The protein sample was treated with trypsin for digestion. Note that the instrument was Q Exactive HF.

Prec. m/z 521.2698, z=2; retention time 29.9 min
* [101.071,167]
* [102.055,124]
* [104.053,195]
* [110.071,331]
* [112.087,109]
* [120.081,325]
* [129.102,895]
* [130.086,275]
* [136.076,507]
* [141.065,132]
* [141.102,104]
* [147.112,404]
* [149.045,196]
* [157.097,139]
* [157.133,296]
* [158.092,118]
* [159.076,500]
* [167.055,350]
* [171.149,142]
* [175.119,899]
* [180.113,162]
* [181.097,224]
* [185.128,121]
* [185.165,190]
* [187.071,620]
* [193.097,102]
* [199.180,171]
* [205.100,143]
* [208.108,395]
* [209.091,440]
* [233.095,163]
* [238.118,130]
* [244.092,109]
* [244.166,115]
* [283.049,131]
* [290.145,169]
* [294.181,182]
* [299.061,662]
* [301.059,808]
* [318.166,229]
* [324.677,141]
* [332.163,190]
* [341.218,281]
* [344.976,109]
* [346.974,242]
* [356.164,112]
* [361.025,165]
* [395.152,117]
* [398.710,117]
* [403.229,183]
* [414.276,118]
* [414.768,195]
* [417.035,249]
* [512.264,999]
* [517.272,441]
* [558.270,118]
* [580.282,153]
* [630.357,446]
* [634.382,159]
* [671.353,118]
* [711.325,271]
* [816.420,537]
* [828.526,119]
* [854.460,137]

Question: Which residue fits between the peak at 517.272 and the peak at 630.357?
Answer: The difference is 113.085, which corresponds to leucine or isoleucine (L/I), residue mass 113.084.

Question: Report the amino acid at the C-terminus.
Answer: That is arginine (R).

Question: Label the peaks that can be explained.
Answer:
175.119  y1 +R
290.145  y2 +D
403.229  y3 +I
517.272  y4 +N
630.357  y5 +L
816.420  y7 +GE
158.092  y1-NH3
208.108  b2-H2O
209.091  b2-NH3
395.152  b4-NH3
101.071  a1
512.264  precursor-H2O++
341.218  int LNI
102.055  immonium E
112.087  immonium R-NH3

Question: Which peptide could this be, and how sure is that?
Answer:
- QPGELNIDR 99%